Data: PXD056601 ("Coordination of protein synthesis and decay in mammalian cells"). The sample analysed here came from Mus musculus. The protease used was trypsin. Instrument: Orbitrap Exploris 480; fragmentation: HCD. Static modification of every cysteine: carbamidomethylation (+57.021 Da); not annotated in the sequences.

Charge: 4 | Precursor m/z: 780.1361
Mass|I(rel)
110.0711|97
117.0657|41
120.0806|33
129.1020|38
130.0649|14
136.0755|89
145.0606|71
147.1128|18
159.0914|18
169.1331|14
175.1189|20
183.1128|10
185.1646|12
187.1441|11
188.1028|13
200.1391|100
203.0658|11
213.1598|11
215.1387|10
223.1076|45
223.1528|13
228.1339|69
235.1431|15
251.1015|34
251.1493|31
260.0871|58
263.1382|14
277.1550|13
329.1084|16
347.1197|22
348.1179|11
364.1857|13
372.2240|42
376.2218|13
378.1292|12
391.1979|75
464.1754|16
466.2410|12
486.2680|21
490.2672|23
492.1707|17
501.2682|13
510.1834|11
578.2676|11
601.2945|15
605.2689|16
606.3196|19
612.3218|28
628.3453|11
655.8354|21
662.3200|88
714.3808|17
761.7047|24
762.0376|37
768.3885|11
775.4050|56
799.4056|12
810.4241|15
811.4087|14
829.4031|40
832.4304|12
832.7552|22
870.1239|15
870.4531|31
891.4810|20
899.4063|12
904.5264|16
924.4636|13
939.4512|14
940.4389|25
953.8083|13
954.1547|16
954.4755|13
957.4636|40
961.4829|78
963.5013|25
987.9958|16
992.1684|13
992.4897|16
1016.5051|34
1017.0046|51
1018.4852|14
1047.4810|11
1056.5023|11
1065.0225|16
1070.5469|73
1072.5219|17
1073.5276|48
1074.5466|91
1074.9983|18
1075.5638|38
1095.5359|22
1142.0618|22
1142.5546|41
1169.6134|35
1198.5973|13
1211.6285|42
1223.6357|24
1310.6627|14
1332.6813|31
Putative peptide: SGDSYLVLHNGPEEASHLHLWIGQQSSR
Est. probability: 99%
Lower-ranked matches: none found
Modified residues: none
Precursor error: +2.8 ppm
Share of listed intensity explained: 43%
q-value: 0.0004
Taxon: Mus musculus
Residues whose order the peaks leave open: S1-G2, P12-E14, A15-L18, H19-L20, G23-S27
Assignments: imm. H = 110.0711, a2 = 117.0657, imm. Y = 136.0755, b2 = 145.0606, imm. W = 159.0914, y1 = 175.1189, b3 = 260.0871, b4-H2O = 329.1084, b4 = 347.1197, int(SYL) = 364.1857, int(YLV) = 376.2218, b5-H2O = 492.1707, b5 = 510.1834, y10 2+ = 606.3196, y6 = 662.3200, y20 3+ = 761.7047, y20 3+ 13C = 762.0376, y7 = 775.4050, y21 3+ = 799.4056, y14 2+ = 810.4241, y22 3+ = 832.4304, y23 3+ = 870.1239, y23 3+ 13C = 870.4531, y24 3+ = 924.4636, b9-H2O = 954.4755, y8 = 961.4829, y17 2+ = 987.9958, y18 2+ = 1016.5051, y18 2+ 13C = 1017.0046, y19-NH3 2+ = 1065.0225, y19 2+ = 1073.5276, y20 2+ = 1142.0618, y20 2+ 13C = 1142.5546, y21 2+ = 1198.5973, y10 = 1211.6285